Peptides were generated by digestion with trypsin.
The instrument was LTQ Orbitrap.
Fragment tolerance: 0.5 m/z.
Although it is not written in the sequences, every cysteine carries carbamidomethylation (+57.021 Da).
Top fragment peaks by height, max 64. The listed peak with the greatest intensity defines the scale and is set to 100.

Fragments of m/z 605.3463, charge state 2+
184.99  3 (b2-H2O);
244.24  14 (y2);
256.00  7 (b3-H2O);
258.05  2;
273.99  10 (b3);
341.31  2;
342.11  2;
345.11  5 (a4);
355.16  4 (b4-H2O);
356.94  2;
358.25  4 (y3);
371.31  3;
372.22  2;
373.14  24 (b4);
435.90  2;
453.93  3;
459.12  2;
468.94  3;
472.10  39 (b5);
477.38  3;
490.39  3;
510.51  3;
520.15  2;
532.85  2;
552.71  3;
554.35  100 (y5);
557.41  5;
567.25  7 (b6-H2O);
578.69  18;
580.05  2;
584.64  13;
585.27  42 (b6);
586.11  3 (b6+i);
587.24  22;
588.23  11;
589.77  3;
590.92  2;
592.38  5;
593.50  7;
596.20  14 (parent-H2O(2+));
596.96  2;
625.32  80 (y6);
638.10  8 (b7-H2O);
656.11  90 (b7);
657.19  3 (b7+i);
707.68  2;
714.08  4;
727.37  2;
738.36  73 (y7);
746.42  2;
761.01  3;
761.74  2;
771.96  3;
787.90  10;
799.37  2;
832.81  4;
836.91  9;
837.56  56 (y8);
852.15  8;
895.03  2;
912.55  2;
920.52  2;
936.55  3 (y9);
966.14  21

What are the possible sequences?
DSAVVLAPVNPK (near certain)

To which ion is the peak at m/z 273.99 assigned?
Identity of m/z 273.99: b3 - the first 3 residues (DSA), charge 1+.

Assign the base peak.
mz=554.35; ion=y5; description=the last 5 residues (PVNPK), charge 1+